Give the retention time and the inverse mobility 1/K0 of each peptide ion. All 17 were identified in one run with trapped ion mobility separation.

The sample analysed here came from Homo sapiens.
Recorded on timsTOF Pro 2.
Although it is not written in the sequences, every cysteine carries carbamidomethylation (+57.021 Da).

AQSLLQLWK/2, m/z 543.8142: 42.6 min, 1/K0 0.879
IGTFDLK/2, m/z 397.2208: 26.0 min, 1/K0 0.748
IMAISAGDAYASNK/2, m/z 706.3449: 28.3 min, 1/K0 0.992
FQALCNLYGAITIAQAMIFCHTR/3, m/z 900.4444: 57.3 min, 1/K0 1.129
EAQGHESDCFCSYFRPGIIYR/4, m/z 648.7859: 38.6 min, 1/K0 0.906
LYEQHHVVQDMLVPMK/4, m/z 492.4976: 31.8 min, 1/K0 0.833
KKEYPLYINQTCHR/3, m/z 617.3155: 14.9 min, 1/K0 0.876
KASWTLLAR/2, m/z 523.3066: 26.2 min, 1/K0 0.875
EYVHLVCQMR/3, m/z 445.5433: 25.4 min, 1/K0 0.766
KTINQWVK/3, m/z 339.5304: 15.0 min, 1/K0 0.702
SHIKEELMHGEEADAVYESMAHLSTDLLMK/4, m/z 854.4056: 46.6 min, 1/K0 1.078
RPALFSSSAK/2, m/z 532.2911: 14.0 min, 1/K0 0.853
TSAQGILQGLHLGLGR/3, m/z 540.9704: 43.1 min, 1/K0 0.834
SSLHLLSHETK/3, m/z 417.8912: 13.5 min, 1/K0 0.729
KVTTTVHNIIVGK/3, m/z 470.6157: 18.6 min, 1/K0 0.788
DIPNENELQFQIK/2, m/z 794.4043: 40.5 min, 1/K0 1.065
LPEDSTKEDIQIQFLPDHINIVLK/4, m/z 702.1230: 47.2 min, 1/K0 0.938